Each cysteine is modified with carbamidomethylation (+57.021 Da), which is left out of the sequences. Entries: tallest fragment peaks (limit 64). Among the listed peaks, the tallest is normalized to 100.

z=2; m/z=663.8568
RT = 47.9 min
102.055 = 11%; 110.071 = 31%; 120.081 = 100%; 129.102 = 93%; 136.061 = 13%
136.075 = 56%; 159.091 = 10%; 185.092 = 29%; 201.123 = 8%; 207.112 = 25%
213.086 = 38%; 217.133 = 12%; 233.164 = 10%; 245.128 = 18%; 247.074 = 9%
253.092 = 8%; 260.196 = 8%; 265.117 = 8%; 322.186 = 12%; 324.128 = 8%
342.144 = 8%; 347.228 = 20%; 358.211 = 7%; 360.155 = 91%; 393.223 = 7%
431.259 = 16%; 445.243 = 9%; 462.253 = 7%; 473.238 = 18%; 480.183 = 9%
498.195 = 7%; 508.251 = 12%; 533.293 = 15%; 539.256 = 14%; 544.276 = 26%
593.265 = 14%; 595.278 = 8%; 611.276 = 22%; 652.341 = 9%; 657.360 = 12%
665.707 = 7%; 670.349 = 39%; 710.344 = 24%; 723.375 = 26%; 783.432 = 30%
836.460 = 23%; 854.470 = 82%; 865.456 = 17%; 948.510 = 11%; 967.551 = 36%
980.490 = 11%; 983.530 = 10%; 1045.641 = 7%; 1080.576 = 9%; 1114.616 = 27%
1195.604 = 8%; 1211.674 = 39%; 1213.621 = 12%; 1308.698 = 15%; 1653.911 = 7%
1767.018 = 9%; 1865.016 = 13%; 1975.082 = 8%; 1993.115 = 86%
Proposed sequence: DPFIAIHADSKL
Estimated confidence: 0.99
Lower-ranked matches: none
Modified residues: none
Theoretical neutral mass: 1325.6980 Da
Precursor mass error: +0.8 ppm
Cleavages seen: 11 of 11
Measured neutral mass: 1325.699 Da
Marked peaks:
120.081: F immonium
360.155: b3
854.470: y8
1211.674: y11
670.349: y6
213.086: b2
967.551: y9
110.071: H immonium
783.432: y7
185.092: a2
1114.616: y10
544.276: b5
836.460: y8-H2O
347.228: y3
245.128: int(PF)
473.238: b4
865.456: b8
533.293: y5
322.186: int(AIH)
217.133: int(PF-CO)
657.360: b6
980.490: b9
445.243: a4
652.341: y6-H2O
324.128: int(HAD)
1195.604: b11
342.144: b3-H2O
260.196: y2
462.253: y4
358.211: int(PFI)
393.223: int(AIHA)

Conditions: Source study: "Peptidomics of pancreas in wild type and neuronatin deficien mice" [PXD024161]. The biological source of the sample is Mus musculus. Experimental condition: material: pancreas; extract: peptides, guanidine HCl extraction and solid phase extraction, reduced and alkylated. Protease treatment was omitted before the peptides were measured. Instrument of acquisition: Q Exactive.